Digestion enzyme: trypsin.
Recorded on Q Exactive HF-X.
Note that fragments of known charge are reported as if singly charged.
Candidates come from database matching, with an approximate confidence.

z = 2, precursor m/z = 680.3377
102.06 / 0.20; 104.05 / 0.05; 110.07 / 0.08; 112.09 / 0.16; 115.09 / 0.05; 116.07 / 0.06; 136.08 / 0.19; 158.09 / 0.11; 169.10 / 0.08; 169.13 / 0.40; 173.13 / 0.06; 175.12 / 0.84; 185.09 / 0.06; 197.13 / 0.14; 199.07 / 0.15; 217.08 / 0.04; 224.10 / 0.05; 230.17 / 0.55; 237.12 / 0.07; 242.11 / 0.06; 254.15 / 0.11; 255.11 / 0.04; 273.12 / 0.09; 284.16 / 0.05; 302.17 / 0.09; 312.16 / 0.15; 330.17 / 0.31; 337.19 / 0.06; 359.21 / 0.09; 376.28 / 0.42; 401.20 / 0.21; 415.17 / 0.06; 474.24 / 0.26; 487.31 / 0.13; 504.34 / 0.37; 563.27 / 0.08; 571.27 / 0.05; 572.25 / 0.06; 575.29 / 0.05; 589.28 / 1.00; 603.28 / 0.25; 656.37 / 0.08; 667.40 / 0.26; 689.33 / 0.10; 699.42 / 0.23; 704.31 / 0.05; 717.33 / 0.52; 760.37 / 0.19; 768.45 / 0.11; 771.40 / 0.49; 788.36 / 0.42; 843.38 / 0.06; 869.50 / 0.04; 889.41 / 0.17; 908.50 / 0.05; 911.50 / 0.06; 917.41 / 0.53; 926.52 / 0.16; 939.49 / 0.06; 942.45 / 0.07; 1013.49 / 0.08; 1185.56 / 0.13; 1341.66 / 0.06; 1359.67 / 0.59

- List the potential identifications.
  (ac)-SSLAVRDPAMDR 99%

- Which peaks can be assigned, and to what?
  - a1, 102.06
- immonium M, 104.05
- immonium R-NH3, 112.09
- y1-NH3, 158.09
- y1, 175.12
- b2-H2O, 199.07
- b2, 217.08
- y2-NH3, 273.12
- a3, 302.17
- b3-H2O, 312.16
- b3, 330.17
- b4, 401.20
- internal-DPAM, 415.17
- y5-H2O, 571.27
- y5-NH3, 572.25
- y5, 589.28
- b6, 656.37
- y6, 704.31
- b7, 771.40
- y7-NH3, 843.38
- a9, 911.50
- b9, 939.49
- y8-NH3, 942.45
- y9-NH3, 1013.49
- b11, 1185.56
- prec, 1359.67

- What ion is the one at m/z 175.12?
  The peak at m/z 175.12 is the ion y1, which here means the last residue (R), charge 1+.